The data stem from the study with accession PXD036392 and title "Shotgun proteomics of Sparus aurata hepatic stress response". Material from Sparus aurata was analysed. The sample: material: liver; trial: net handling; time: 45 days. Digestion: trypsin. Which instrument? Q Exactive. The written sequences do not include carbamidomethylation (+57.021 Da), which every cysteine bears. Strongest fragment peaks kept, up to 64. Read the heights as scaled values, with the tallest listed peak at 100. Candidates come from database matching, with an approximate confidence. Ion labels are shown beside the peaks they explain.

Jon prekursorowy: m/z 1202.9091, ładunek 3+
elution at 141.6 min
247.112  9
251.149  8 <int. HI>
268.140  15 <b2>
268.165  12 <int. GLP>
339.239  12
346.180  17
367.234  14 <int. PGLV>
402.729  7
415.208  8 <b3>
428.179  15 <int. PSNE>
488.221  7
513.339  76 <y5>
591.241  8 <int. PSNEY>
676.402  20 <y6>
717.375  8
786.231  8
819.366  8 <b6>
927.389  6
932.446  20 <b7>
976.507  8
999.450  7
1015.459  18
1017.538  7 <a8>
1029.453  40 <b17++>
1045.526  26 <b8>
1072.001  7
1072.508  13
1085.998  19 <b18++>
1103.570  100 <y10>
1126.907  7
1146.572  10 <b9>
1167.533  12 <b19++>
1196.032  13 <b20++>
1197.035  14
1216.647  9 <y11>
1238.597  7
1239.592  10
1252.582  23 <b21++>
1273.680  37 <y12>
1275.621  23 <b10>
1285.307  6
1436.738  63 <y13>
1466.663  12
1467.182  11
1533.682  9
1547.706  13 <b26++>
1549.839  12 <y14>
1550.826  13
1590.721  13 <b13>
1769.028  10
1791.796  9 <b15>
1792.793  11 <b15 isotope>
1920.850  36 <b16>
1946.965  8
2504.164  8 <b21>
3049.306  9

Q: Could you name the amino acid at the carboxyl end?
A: Lysine, symbol K.

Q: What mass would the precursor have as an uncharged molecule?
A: M = (m/z − 1.00728) × 3 = 3605.705 Da.

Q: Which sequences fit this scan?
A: (pyro)-QRFPCFLLTEGEESNEHIYGLPSNEYPGLVK
ID confidence: near certain
Not ruled out: n/a

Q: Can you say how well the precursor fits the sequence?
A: We calculate m/z 1202.9118, so the error is -2.3 ppm.

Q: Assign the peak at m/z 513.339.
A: The peak at m/z 513.339 is assigned to y5, which represents the last 5 residues (PGLVK), charge 1+.

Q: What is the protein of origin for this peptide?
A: Peroxisomal sarcosine oxidase (PIPOX, A0A671X410), residues 241 to 271.